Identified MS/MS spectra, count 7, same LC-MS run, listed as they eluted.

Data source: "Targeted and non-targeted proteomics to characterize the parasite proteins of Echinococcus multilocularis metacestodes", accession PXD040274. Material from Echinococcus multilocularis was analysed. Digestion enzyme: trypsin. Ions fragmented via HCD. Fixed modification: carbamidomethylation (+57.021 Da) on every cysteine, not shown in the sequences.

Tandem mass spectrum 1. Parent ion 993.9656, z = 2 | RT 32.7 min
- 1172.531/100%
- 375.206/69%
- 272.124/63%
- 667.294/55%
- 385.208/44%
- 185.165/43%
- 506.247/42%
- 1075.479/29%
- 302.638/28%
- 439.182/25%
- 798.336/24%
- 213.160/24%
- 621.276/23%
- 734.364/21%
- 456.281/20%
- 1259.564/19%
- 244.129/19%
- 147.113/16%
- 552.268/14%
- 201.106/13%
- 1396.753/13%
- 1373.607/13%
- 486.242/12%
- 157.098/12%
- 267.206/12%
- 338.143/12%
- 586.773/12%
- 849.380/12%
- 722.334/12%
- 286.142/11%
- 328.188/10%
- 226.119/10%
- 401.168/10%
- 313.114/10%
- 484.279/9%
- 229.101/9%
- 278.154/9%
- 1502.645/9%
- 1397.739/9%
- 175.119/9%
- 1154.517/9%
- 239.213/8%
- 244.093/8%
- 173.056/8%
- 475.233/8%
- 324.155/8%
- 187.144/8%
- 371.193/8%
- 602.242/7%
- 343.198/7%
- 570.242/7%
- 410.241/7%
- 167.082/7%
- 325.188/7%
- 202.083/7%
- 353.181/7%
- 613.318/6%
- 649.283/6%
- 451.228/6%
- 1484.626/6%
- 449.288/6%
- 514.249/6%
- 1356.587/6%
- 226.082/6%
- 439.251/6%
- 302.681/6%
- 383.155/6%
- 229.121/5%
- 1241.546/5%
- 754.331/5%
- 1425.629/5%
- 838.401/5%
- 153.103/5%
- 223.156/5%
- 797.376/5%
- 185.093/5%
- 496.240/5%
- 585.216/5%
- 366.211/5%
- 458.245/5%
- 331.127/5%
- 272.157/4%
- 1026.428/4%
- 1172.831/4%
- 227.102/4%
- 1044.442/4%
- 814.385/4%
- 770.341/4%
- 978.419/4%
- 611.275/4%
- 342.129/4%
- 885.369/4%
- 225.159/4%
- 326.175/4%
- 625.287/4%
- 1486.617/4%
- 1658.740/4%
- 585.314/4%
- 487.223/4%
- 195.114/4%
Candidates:
1. LVDGVENSPPEDIDMPMK with an M+1 precursor: 99%
PTMs: none | Share of listed intensity explained: 71% | Bonds covered: 16 of 17 | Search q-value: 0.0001 | Organism: Echinococcus multilocularis | Neutral mass: 1985.917 Da (M+1 peak) | Order taken from the database: L1-V2
Fragment ions: y1 = 147.113, internal GV = 157.098, internal SP-H2O = 167.082, internal DG = 173.056, internal SP = 185.093, a2 = 185.165, internal PP = 195.114, internal MP-CO = 201.106, internal NS = 202.083, b2 = 213.160, internal EN-H2O = 226.082, internal PE = 227.102, internal MP = 229.101, internal EN = 244.093, internal VDG = 272.124, y2 = 278.154, internal GVE = 286.142, internal ENS-H2O = 313.114, internal PPE = 324.155, b3 = 328.188, internal ENS = 331.127, internal PED = 342.129, internal VDGV = 371.193, y3 = 375.206, b4 = 385.208, internal DGVE = 401.168, internal PPED = 439.182, a5 = 456.281, b5 = 484.279, y4 = 506.247, internal PPEDI = 552.268, internal PEDID = 570.242, y10^2 = 586.773, b6 = 613.318, y5 = 621.276, internal PPEDID = 667.294, y6 = 734.364, b8-NH3 = 797.376, b8 = 814.385, y7 = 849.380, y8 = 978.419, y9 = 1075.479, y10-H2O = 1154.517, y10 = 1172.531, y11-H2O = 1241.546, y11 = 1259.564, y12-NH3 = 1356.587, y12 = 1373.607, y13-H2O = 1484.626, y13 = 1502.645, y15 = 1658.740

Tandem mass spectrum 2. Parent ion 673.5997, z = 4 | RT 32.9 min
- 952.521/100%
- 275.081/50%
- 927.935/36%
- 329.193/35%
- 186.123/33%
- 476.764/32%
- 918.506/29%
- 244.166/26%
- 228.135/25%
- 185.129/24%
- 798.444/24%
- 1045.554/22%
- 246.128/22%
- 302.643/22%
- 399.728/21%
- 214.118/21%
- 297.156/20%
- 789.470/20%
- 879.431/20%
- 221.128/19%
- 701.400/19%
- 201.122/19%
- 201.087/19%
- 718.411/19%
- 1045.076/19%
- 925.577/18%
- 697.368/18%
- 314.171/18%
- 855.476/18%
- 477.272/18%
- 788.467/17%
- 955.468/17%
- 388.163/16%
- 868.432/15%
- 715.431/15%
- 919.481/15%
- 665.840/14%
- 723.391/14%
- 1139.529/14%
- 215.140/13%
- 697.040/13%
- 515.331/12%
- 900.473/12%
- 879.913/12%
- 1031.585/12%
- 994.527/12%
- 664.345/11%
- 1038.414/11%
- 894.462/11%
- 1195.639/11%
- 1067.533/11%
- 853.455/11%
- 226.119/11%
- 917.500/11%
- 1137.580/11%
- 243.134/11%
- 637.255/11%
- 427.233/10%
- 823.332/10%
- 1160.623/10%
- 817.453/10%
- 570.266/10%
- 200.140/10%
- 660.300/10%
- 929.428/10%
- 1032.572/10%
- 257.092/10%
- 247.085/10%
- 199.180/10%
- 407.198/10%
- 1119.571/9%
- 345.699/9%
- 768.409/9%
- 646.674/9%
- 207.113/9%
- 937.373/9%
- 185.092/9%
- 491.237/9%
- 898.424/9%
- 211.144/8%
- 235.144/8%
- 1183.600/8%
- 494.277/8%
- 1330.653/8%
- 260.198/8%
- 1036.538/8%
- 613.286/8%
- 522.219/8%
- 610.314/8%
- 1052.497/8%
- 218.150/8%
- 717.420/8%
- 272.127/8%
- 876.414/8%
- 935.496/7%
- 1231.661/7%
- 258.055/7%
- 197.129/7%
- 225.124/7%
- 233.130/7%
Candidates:
1. NCINVTADLKDHIKDPGPGELLNR with an M+2 precursor: 98%
PTMs: only the fixed ones | Share of listed intensity explained: 29% | Bonds covered: 12 of 23 | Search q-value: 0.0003 | Organism: Echinococcus multilocularis | Neutral mass: 2690.370 Da (M+2 peak) | Order taken from the database: N1-C2, N4-V5, A7-D11, H12-I13, G19-E20, L21-R24
Fragment ions: a2 = 247.085, b2-NH3 = 258.055, b2 = 275.081, y5-NH3^2 = 314.171, b3 = 388.163, y7^2 = 399.728, y9^2 = 476.764, y4 = 515.331, y19^3 = 697.040, y19^3 isotope = 697.368, y6 = 701.400, y13^2 = 723.391, y7 = 798.444, y8 = 855.476, y9-NH3 = 935.496, y9 = 952.521, y18^2 = 994.527, y19-NH3^2 = 1036.538, y19^2 = 1045.076, y10 = 1067.533, y11 = 1195.639

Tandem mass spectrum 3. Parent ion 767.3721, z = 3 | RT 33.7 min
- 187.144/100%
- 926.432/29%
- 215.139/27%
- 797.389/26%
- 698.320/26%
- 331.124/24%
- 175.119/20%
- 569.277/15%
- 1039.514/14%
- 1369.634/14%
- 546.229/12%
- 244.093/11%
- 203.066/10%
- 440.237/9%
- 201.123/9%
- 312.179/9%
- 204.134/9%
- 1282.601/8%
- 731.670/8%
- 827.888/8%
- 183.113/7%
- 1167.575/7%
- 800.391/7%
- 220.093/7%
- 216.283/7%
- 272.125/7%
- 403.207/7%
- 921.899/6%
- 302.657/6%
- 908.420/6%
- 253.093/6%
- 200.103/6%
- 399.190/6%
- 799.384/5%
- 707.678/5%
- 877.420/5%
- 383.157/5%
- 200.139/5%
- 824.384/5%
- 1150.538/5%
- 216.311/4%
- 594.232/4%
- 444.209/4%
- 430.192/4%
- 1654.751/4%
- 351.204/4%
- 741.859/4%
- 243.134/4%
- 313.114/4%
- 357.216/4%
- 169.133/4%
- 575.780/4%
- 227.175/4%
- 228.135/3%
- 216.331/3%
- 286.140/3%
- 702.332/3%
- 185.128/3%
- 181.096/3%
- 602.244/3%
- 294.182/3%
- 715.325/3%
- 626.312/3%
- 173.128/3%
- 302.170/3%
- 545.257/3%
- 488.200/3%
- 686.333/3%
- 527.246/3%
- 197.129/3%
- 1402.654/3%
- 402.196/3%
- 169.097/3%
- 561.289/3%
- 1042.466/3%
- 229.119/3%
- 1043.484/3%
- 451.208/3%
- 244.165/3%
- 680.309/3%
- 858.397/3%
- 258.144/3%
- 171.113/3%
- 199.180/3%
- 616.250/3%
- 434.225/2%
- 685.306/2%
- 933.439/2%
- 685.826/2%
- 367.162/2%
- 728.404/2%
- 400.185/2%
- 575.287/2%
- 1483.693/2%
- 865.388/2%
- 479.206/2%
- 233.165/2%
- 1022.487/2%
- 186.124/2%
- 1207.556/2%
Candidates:
1. TLSDQVGDISDQLEVEEQHR with an M+2 precursor: 99%
PTMs: none | Share of listed intensity explained: 70% | Bonds covered: 17 of 19 | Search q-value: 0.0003 | Organism: Echinococcus multilocularis | Neutral mass: 2299.094 Da (M+2 peak) | Order taken from the database: T1-L2, D4-Q5
Fragment ions: internal LS-CO = 173.128, y1 = 175.119, internal LS-H2O = 183.113, a2 = 187.144, b2-H2O = 197.129, internal QV-CO = 200.139, internal LS = 201.123, internal SD = 203.066, b2 = 215.139, internal QV = 228.135, internal DI = 229.119, internal LE = 243.134, internal DQ = 244.093, internal VGD = 272.125, internal GDI = 286.140, b3 = 302.170, y2 = 312.179, internal SDQ-H2O = 313.114, internal SDQ = 331.124, b4-H2O = 399.190, internal DQVG = 400.185, internal SDQV = 430.192, y3 = 440.237, internal LSDQ = 444.209, b5-H2O = 527.246, b5 = 545.257, y4 = 569.277, y9-H2O^2 = 575.287, y9-NH3^2 = 575.780, b6-H2O = 626.312, y5-H2O = 680.309, y5 = 698.320, y12^2 = 741.859, y6 = 797.389, y13^2 = 799.384, y14^2 = 827.888, y15^2 = 877.420, y7-H2O = 908.420, y7 = 926.432, y8-NH3 = 1022.487, y8 = 1039.514, y18^2 = 1042.466, y9-NH3 = 1150.538, y9 = 1167.575, y10 = 1282.601, y11 = 1369.634, b14-H2O = 1483.693, y14 = 1654.751

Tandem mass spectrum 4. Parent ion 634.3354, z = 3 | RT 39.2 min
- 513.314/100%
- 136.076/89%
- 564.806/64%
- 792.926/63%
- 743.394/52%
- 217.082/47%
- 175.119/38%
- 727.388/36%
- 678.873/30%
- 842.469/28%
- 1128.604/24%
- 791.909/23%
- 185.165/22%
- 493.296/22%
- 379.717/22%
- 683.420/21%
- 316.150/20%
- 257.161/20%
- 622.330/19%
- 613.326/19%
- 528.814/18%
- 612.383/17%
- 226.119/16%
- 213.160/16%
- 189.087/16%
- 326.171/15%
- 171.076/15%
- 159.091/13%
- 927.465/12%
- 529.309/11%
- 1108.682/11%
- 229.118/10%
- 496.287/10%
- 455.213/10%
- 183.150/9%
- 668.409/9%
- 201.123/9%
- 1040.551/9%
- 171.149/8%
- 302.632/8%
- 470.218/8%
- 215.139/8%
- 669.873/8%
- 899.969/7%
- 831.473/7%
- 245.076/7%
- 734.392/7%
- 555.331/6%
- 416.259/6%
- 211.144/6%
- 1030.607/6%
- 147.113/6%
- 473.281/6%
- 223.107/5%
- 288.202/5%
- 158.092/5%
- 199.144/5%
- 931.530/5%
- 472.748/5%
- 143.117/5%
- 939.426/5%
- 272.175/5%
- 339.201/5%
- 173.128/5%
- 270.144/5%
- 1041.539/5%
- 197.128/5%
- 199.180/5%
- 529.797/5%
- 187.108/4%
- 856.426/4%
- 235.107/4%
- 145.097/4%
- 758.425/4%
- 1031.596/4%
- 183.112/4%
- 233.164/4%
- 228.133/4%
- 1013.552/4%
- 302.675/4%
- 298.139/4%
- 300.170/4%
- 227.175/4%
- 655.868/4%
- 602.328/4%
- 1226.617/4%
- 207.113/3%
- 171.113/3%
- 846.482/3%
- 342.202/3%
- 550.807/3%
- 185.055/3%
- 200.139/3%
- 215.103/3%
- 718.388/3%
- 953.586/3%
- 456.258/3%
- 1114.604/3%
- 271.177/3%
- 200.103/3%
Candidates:
1. TDVVELWIADREAQVR with an M+1 precursor: 99%
PTMs: none | Share of listed intensity explained: 37% | Bonds covered: 11 of 15 | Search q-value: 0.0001 | Organism: Echinococcus multilocularis | Neutral mass: 1899.984 Da (M+1 peak) | Order taken from the database: W7-I8, A9-D10, A13-V15
Fragment ions: y1-NH3 = 158.092, imm(W) = 159.091, y1 = 175.119, a2 = 189.087, b2 = 217.082, y2-NH3 = 257.161, b3-H2O = 298.139, b3 = 316.150, internal VEL = 342.202, y6^2 = 379.717, y4-NH3 = 456.258, y8^2 = 472.748, y4 = 473.281, y5 = 602.328, y10-H2O^2 = 613.326, y10^2 = 622.330, y11-H2O^2 = 669.873, y11^2 = 678.873, y12-H2O^2 = 734.392, y12^2 = 743.394, y6 = 758.425, y13^2 = 792.926, y14^2 = 842.469, y7-NH3 = 856.426, y15^2 = 899.969, y8-NH3 = 927.465, y9-NH3 = 1040.551, y10-NH3 = 1226.617

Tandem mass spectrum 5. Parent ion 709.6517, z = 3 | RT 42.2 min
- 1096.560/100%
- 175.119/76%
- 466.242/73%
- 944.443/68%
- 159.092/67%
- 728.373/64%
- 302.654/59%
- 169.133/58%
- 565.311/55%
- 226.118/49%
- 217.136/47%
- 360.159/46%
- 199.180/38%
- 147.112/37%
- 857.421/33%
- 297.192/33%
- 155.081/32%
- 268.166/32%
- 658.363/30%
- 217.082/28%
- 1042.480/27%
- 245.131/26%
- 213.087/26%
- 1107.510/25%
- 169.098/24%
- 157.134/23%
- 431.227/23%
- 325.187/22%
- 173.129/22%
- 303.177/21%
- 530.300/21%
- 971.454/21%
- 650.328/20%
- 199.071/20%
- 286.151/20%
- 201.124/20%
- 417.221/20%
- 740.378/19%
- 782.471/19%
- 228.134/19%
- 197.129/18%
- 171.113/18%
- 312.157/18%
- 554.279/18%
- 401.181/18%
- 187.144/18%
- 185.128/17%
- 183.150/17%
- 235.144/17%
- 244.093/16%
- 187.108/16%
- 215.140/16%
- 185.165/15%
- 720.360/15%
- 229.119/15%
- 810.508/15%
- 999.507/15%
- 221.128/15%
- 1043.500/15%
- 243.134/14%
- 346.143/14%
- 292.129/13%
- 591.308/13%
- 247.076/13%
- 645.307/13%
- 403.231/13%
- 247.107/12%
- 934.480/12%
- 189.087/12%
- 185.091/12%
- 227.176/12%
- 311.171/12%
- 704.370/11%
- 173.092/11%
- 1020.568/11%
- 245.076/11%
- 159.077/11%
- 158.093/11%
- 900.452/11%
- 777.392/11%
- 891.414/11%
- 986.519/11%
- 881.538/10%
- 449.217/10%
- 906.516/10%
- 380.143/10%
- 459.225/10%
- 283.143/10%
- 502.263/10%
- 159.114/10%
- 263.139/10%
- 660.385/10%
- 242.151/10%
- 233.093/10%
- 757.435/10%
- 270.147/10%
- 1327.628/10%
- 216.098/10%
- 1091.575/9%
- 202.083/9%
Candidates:
1. LMDVWMDQYSEYVYQR with an M+1 precursor: 99%
PTMs: none | Share of listed intensity explained: 32% | Bonds covered: 12 of 15 | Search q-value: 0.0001 | Organism: Echinococcus multilocularis | Neutral mass: 2125.933 Da (M+1 peak) | Order taken from the database: L1-M2, M6-Q8
Fragment ions: y1-NH3 = 158.093, imm(W) = 159.092, y1 = 175.119, a2 = 217.136, b2 = 245.131, y2-NH3 = 286.151, y2 = 303.177, internal MDV = 346.143, b3 = 360.159, internal YSE = 380.143, internal DVW = 401.181, y3-NH3 = 449.217, b4 = 459.225, y3 = 466.242, y4 = 565.311, b5 = 645.307, y5 = 728.373, y6 = 857.421, y7 = 944.443, y8 = 1107.510

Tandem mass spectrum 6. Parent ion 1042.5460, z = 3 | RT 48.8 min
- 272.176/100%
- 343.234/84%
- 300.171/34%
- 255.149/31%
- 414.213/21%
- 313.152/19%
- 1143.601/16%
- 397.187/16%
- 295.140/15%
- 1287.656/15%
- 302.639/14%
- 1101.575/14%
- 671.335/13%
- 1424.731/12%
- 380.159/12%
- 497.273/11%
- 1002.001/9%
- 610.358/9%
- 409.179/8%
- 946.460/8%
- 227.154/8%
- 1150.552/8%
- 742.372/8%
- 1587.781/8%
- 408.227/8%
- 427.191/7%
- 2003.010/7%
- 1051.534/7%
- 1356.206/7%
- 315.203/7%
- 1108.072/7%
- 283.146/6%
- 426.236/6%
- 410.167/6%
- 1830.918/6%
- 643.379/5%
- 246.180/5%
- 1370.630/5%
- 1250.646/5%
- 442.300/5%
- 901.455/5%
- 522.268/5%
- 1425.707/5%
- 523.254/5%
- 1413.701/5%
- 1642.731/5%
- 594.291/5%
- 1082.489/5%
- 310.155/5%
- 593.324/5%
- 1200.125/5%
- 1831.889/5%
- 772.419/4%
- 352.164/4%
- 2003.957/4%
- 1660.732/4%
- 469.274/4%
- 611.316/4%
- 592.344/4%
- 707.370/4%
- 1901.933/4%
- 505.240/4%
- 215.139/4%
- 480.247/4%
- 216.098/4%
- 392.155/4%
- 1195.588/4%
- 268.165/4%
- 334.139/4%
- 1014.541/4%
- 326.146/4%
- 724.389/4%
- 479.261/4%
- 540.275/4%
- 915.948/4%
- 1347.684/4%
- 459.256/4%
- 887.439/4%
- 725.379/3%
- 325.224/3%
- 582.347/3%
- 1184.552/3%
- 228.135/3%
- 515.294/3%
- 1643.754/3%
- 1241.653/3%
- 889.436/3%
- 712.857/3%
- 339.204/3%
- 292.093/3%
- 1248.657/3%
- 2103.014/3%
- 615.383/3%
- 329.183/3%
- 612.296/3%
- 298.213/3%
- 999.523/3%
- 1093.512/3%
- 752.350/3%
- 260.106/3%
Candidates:
1. WINPNTIALVTAGSVYHWSIEENSVPVK with an M+1 precursor: 98%
PTMs: none | Share of listed intensity explained: 63% | Bonds covered: 22 of 27 | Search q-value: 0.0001 | Organism: Echinococcus multilocularis | Neutral mass: 3124.616 Da (M+1 peak) | Order taken from the database: W1-I2, P4-N5, S14-V15, N23-S24, V27-K28
Fragment ions: internal TI = 215.139, internal NT = 216.098, internal IN = 228.135, y2 = 246.180, a2 = 272.176, internal PNT-H2O = 295.140, internal IAL = 298.213, b2 = 300.171, internal PNT = 313.152, y3-H2O = 325.224, internal NPN = 326.146, internal NTI = 329.183, y3 = 343.234, b3-NH3 = 397.187, b3 = 414.213, internal PNTI = 426.236, internal NPNT = 427.191, y4 = 442.300, internal PNTIA = 497.273, internal PNTIAL = 610.358, y6 = 643.379, y12^2 = 712.857, y7 = 772.419, y15^2 = 887.439, y8 = 901.455, y16^2 = 915.948, y18^2 = 1002.001, y9 = 1014.541, y19^2 = 1051.534, y10 = 1101.575, y20^2 = 1108.072, y21^2 = 1143.601, y22^2 = 1200.125, y23-H2O^2 = 1241.653, y23^2 = 1250.646, y11 = 1287.656, y25-NH3^2 = 1347.684, y25^2 = 1356.206, y12 = 1424.731, y13 = 1587.781, y16 = 1830.918, y17 = 1901.933, y18 = 2003.010

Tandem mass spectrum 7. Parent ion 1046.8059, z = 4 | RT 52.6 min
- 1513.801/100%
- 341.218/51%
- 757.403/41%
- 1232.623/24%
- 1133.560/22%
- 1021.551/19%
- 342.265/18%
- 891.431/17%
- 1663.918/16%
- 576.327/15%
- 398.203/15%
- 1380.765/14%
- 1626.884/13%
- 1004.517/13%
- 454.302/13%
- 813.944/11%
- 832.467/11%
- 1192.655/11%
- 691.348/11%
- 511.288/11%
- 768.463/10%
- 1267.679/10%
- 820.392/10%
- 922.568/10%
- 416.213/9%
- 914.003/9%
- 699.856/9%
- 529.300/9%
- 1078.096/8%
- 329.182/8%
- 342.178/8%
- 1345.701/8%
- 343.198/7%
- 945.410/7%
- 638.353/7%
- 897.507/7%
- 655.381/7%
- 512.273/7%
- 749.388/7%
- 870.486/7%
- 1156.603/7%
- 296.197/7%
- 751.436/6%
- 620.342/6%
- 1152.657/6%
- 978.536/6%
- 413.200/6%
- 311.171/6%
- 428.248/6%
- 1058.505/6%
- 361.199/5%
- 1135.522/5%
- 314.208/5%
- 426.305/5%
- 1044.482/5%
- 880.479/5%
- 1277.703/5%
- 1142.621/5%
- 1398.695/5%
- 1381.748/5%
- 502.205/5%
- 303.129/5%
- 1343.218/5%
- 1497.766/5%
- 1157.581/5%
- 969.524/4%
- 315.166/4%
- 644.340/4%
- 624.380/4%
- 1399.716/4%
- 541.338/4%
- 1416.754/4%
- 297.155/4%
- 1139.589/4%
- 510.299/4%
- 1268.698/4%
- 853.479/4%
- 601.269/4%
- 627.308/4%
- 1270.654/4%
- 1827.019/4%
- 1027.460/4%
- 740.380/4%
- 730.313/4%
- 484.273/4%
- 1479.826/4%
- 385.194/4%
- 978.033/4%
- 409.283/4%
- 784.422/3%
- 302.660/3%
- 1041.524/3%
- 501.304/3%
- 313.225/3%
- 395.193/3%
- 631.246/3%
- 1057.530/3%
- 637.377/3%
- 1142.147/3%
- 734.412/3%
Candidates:
1. LNIISNLECVNQVMGITQLSQSLLPAIVELAEDSKWR with an M+2 precursor: 99%
PTMs: only the fixed ones | Share of listed intensity explained: 69% | Bonds covered: 30 of 36 | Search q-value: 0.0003 | Organism: Echinococcus multilocularis | Neutral mass: 4183.194 Da (M+2 peak) | Order taken from the database: L1-I3, G15-I16, T17-Q18, S34-K35, W36-R37
Fragment ions: internal IIS-H2O = 296.197, internal ISN-H2O = 297.155, internal SQS = 303.129, internal QLS-H2O = 311.171, a3 = 313.225, internal IIS = 314.208, internal ISN = 315.166, internal QLS = 329.182, b3 = 341.218, internal VNQ = 342.178, internal ITQ = 343.198, y2 = 361.199, internal LSQS = 416.213, a4 = 426.305, internal NIIS = 428.248, b4 = 454.302, internal CVNQ = 502.205, b5 = 541.338, y4 = 576.327, b6-H2O = 637.377, b6-NH3 = 638.353, b6 = 655.381, y5 = 691.348, b7-NH3 = 751.436, y13^2 = 757.403, b7 = 768.463, y14^2 = 813.944, y6 = 820.392, y15^2 = 870.486, b8-NH3 = 880.479, y7 = 891.431, b8 = 897.507, y16^2 = 914.003, y17-NH3^2 = 969.524, y17^2 = 978.033, y17^2 isotope = 978.536, y8 = 1004.517, y18^2 = 1021.551, b9 = 1057.530, y19^2 = 1078.096, y9 = 1133.560, b10-NH3 = 1139.589, b10 = 1156.603, y21^2 = 1192.655, y10 = 1232.623, y23-H2O^2 = 1268.698, b11 = 1270.654, y23^2 = 1277.703, y24^2 = 1343.218, y11 = 1345.701, b12 = 1398.695, y12-NH3 = 1399.716, y12 = 1416.754, b13 = 1497.766, y13 = 1513.801, y14 = 1626.884, y16 = 1827.019